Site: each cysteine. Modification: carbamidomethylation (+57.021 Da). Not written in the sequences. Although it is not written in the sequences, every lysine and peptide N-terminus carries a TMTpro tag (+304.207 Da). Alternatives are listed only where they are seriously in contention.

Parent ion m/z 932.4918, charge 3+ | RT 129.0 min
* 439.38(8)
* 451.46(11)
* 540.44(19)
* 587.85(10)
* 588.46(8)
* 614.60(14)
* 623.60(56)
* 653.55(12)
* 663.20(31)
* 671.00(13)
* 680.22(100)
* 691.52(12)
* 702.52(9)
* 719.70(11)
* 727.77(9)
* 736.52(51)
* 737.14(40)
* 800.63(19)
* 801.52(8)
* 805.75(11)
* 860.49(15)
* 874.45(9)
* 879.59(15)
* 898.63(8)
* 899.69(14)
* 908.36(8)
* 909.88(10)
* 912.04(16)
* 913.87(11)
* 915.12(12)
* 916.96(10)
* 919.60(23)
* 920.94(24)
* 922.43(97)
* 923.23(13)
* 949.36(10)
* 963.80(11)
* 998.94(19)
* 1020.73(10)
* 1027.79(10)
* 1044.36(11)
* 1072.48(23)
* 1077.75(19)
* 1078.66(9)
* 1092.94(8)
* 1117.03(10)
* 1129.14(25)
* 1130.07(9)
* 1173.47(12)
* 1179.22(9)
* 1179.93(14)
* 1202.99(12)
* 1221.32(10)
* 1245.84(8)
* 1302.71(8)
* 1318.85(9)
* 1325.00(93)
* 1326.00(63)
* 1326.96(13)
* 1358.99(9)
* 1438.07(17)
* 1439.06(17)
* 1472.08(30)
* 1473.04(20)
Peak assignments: 439.38 -> y3, 540.44 -> y4, 623.60 -> b12^2, 653.55 -> y5, 663.20 -> y12^2, 680.22 -> b13^2, 691.52 -> b4, 719.70 -> y13^2, 727.77 -> b14-H2O^2, 736.52 -> b14^2, 800.63 -> y6, 801.52 -> y6 13C, 805.75 -> b6, 899.69 -> y7, 908.36 -> y18-H2O^2, 913.87 -> b18^2, 949.36 -> b19^2, 963.80 -> b8, 998.94 -> b20^2, 1020.73 -> b9, 1027.79 -> y9, 1072.48 -> b21^2, 1077.75 -> b10, 1078.66 -> b10 13C, 1179.22 -> b23^2, 1245.84 -> b12, 1325.00 -> y12, 1326.00 -> y12 13C, 1358.99 -> b13, 1438.07 -> y13, 1439.06 -> y13 13C, 1472.08 -> b14, 1473.04 -> b14 13C
Sequence: EEGAGGSAGGPALLPAEGAVFLTTYR 0.99
PTMs: only the fixed ones
Precursor error: +2.6 ppm
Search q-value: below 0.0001
Protein match: Myotubularin-related protein 5 (SBF1, O95248)
Protein's organism: Homo sapiens

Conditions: Taxon: Homo sapiens. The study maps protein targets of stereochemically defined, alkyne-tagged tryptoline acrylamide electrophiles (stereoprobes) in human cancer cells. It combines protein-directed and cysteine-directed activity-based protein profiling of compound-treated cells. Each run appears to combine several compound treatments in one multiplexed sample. Sample details: strain: Ramos; material: cells. For digestion, trypsin was used. Fragmentation was carried out by CID. Expect fragment mass errors of up to 0.5 m/z.